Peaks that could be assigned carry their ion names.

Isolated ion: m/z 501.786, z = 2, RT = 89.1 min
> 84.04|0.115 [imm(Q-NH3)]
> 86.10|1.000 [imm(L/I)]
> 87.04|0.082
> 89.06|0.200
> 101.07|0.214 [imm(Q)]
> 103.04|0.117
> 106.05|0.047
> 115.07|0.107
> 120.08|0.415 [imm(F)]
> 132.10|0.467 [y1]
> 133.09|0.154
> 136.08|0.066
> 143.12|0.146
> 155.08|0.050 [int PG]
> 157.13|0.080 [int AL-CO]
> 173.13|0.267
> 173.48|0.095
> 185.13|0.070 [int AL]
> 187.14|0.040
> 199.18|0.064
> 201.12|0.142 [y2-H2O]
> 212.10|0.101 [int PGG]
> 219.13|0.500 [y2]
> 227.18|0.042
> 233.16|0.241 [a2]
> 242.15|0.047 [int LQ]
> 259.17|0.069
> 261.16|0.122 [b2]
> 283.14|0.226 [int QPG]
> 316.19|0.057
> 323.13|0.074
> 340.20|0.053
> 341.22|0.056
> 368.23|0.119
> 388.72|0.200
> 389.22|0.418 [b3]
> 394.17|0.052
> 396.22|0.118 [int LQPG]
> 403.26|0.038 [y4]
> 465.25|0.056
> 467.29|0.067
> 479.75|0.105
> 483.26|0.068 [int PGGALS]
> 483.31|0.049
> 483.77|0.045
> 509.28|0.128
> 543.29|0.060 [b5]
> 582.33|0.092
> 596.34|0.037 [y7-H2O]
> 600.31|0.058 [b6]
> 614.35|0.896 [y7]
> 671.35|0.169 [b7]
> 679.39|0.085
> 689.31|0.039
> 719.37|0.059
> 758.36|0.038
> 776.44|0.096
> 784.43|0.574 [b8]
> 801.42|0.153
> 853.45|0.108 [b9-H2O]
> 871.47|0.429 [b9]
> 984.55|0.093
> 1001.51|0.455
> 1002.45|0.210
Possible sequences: {"FLQPGGALSL": 0.99}
Modified residues: none; Chemical formula: C47H75N11O13; Calculated monoisotopic mass: 1001.5546 Da; Taxon: Homo sapiens; Precursor neutral mass: 1001.557 Da

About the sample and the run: The analysed material came from Homo sapiens. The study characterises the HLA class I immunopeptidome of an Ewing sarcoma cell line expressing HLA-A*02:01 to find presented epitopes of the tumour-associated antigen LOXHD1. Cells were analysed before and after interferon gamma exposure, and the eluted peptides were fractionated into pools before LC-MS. Experimental condition: run type: fraction series; strain: SK-N-MC expressing HLA-A*02:01; material: cells; health: Ewing sarcoma; treatment: untreated; extract: HLA class I peptides (bb7.2 immunoprecipitation); fraction: 6. Undigested sample; no protease applied. What were the spectra measured on? Orbitrap Fusion.